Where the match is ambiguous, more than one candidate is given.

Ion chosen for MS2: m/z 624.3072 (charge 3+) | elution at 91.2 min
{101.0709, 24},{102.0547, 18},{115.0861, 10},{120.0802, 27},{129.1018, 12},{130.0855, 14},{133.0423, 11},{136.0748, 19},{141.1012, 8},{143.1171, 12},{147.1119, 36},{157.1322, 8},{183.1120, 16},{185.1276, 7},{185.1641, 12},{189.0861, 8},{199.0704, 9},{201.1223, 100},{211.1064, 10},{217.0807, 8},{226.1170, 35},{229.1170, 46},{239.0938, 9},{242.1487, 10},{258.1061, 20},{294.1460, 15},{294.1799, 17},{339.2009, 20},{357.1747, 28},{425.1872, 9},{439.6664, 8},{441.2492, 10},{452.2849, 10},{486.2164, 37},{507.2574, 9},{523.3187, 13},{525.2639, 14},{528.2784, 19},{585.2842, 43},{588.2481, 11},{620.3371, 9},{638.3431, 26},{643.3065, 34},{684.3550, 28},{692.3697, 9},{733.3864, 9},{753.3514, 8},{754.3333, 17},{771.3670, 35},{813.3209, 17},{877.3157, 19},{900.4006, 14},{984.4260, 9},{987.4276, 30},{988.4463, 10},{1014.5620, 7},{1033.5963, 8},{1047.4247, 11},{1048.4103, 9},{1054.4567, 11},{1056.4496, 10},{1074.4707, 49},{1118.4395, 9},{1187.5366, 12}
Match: DLQEVVLSSEQDSFFK - high
Modifications: none | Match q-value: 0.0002 | Precursor neutral mass: 1869.900 Da
Explained peaks: 147.1119 [y1], 294.1799 [y2], 441.2492 [y3], 528.2784 [y4], 643.3065 [y5], 771.3670 [y6], 900.4006 [y7], 987.4276 [y8], 1074.4707 [y9], 1187.5366 [y10], 229.1170 [b2], 357.1747 [b3], 486.2164 [b4], 585.2842 [b5], 684.3550 [b6], 129.1018 [y1-H2O], 130.0855 [y1-NH3], 753.3514 [y6-H2O], 754.3333 [y6-NH3], 1056.4496 [y9-H2O], 211.1064 [b2-H2O], 201.1223 [a2], 189.0861 [internal-SE-CO], 199.0704 [internal-SE-H2O], 217.0807 [internal-SE], 242.1487 [internal-LQ], 258.1061 [internal-QE], 101.0709 [immonium Q], 102.0547 [immonium E], 120.0802 [immonium F]

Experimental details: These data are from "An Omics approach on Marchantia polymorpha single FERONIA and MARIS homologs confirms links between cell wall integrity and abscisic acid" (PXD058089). The sample is from Marchantia polymorpha. Proteins were subjected to digestion with trypsin. Mass spectrometer Q Exactive Plus, fragmentation HCD.